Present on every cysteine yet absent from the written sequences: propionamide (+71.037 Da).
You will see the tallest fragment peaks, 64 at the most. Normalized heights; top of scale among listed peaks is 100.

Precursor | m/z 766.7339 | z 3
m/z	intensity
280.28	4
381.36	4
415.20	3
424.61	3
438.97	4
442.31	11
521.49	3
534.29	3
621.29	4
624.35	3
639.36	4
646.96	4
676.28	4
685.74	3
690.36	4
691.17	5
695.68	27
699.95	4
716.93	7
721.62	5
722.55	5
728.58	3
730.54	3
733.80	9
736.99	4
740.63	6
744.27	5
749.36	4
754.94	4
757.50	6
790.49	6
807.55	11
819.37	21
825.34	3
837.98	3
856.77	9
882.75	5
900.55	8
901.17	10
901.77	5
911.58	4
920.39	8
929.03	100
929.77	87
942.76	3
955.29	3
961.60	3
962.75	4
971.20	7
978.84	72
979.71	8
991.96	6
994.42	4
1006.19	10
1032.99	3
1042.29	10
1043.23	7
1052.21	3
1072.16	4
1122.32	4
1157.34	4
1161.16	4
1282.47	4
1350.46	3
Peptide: VDKVGYGFGEREFEVLNALR (prob. 0.99)
Monoisotopic mass: 2297.1804 Da; Explained intensity: 50%; Cleavages seen: 10 of 19; Residues whose order the peaks leave open: V1-D2, G9-E14, L16-A18, L19-R20
Ion assignments: 929.03 y16++, 978.84 y17++, 695.68 y18+++, 819.37 y14++, 442.31 b4+, 807.55 b14++, 1042.29 y18++, 1006.19 b18++, 856.77 b15++, 733.80 y19+++ or b13-H2O++, 900.55 y15++, 716.93 y12++, 790.49 y13++

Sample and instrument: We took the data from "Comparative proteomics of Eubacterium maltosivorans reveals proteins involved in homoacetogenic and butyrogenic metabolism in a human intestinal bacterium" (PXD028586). The sample is from Eubacterium maltosivorans. Digestion: trypsin. The spectra come from LTQ Orbitrap, and fragmentation was by CID. Fragments were measured at unit resolution, so match them within 0.5 m/z.